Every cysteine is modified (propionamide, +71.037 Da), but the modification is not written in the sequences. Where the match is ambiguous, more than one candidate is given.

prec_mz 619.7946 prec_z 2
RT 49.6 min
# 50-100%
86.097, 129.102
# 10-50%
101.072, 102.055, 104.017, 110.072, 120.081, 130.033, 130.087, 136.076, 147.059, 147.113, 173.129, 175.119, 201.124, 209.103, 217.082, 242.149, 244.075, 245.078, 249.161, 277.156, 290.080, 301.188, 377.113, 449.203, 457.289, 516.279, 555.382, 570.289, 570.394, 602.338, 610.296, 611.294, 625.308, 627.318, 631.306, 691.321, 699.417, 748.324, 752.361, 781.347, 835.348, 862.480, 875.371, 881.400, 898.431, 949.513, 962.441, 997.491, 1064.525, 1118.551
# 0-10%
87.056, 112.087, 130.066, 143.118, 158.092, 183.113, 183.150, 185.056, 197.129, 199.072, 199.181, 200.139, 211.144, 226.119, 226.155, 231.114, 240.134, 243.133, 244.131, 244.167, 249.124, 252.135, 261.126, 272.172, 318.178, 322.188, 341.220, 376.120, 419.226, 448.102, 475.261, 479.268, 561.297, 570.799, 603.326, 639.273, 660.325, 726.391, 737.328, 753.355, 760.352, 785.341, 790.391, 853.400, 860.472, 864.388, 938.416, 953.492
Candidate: CDSYEIRPGK
P(correct): 99%
PTMs: only the fixed ones; Formula: C52H83N15O18S; Precursor error: -1.2 ppm; Explained intensity: 32%; Protein: Heterogeneous nuclear ribonucleoprotein R (HNRNPR, O43390); Residues: 226-235; Measured neutral mass: 1237.575 Da
Marked peaks: 147.113 (y1), 301.188 (y3), 457.289 (y4), 699.417 (y6), 862.480 (y7), 949.513 (y8), 475.261 (y8²⁺), 290.080 (b2), 377.113 (b3), 938.416 (b7), 129.102 (y1-H2O), 130.087 (y1-NH3), 147.059 (a1), 86.097 (imm(L/I)), 102.055 (imm(E)), 112.087 (imm(R-NH3)), 136.076 (imm(Y))

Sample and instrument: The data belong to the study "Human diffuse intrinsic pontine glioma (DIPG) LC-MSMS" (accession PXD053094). Material from Homo sapiens was analysed. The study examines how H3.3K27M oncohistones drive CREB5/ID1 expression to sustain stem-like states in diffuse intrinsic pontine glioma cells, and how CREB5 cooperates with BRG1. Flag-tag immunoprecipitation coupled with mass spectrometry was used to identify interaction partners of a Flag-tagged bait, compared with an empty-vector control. The sample: material: anti-Flag immunoprecipitate from whole-cell lysate; extract: Flag affinity pull-down, SDS-PAGE gel bands. Proteins were cut into peptides with trypsin. Measured on Q Exactive HF (HCD).